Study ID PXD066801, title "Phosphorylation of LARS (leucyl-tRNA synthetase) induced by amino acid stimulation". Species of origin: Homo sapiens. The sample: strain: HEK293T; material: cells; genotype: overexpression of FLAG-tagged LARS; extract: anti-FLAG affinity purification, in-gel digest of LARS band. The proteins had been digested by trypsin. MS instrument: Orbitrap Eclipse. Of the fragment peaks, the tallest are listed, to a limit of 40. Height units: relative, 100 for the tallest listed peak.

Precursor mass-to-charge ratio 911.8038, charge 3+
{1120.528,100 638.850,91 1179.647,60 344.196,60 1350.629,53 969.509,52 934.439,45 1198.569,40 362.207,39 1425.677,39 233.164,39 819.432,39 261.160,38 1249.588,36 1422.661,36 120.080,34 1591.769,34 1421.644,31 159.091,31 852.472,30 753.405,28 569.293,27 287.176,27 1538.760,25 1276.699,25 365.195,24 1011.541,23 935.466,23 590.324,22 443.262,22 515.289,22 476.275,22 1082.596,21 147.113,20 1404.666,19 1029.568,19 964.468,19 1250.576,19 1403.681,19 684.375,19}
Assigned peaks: 120.080 (imm. F); 147.113 (y1); 159.091 (imm. W); 233.164 (a2); 261.160 (b2); 344.196 (b3-H2O); 362.207 (b3); 443.262 (b4-H2O); 476.275 (y4); 569.293 (internal PSEALA); 819.432 (y7); 934.439 (y8); 1011.541 (b10-H2O); 1029.568 (b10); 1120.528 (y9); 1249.588 (y10); 1350.629 (y11); 1421.644 (y12); 1591.769 (y14)
Best hit: LFTVPSEALAIAVATEWDSQQDTIK
Confidence: firm
PTMs: none
Backbone bonds with an ion: 12 of 24
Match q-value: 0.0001
From protein: ATP synthase mitochondrial F1 complex assembly factor 2 (ATPAF2, Q8N5M1)
Species: Homo sapiens
Measured neutral mass: 2732.390 Da
Stretches of unproven order: L1-F2, V4-A10, A12-V13, S19-Q21, D22-I24